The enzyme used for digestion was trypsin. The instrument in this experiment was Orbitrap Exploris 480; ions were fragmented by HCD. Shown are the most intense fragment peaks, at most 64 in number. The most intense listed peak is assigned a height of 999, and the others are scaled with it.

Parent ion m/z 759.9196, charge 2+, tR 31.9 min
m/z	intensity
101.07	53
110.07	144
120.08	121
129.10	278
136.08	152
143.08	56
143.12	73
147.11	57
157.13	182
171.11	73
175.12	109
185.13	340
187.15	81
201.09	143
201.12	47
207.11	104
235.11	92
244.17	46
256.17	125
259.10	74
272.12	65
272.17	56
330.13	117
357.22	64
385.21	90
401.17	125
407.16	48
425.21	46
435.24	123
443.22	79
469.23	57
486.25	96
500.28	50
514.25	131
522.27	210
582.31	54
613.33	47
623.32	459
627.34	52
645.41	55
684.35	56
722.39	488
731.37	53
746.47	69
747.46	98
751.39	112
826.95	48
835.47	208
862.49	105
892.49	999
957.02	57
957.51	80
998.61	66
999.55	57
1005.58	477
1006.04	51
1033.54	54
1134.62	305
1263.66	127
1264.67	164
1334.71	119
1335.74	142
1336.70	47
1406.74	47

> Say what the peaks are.
y1: 175.12
y3: 435.24
y4: 522.27
y5: 623.32
y6: 722.39
y7: 835.47
y8: 892.49
y9: 1005.58
y10: 1134.62
y11: 1263.66
y12: 1334.71
b2: 185.13
b3: 256.17
b4: 385.21
b5: 514.25
b6: 627.34
b7: 684.35
a2: 157.13
a4: 357.22
p-NH3^2: 751.39
int AA: 143.08
int LG-CO: 143.12
int LG: 171.11
int AE: 201.09
int VT: 201.12
int EE: 259.10
int AAE: 272.12
int AEE: 330.13
int AAEE: 401.17
int AEEL: 443.22
immonium Y: 136.08
y11+i: 1264.67

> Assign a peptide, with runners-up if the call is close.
{"LAAEELGLVTSPYR": "confident"}

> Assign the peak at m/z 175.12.
m/z 175.12 is identified as y1, representing the last residue (R), charge 1+.

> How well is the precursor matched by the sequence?
The deviation from the calculated m/z of 759.9118 is +10.3 ppm.

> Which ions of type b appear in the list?
b2, b3, b4, b5, b6 and b7.

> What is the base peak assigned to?
m/z: 892.49 | Ion: y8 | Description: the last 8 residues (GLVTSPYR), charge 1+